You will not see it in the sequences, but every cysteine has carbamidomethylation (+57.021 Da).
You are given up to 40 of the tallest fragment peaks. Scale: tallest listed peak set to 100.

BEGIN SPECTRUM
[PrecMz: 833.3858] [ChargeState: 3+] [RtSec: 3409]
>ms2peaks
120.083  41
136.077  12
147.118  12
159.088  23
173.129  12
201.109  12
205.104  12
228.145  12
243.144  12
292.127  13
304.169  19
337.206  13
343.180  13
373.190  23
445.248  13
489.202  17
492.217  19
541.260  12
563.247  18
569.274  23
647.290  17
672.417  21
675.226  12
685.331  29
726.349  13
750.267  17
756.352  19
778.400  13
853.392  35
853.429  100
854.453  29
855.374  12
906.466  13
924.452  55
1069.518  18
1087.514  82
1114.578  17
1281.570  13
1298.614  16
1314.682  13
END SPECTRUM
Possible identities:
#1 FGVSEDCLYLNIYAPAHADAGSK (prob. 0.90)
Mods: only the fixed ones
Elemental formula: C111H164N28O36S
Explained intensity: 48%
Cleavages seen: 6 of 22
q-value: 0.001
Observed mass: 2497.136 Da
Order not shown by the fragments: F1-V3, S4-I12, H17-K23
Assignments:
685.331 y7
756.352 y8 +A
853.429 y9 +P
924.452 y10 +A
1087.514 y11 +Y
304.169 b3 +FGV
1069.518 y11-H2O
373.190 b4-H2O
1281.570 b11-NH3
445.248 internal IYAP
120.083 imm. F
136.077 imm. Y

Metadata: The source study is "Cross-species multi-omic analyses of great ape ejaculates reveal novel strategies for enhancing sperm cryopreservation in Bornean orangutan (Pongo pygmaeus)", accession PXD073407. The study covers Pan troglodytes and Pongo pygmaeus. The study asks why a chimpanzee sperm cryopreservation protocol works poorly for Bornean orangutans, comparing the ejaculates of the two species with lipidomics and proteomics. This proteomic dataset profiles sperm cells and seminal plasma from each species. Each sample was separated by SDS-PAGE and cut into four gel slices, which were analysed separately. Cleaved with trypsin. MS instrument: Orbitrap Fusion.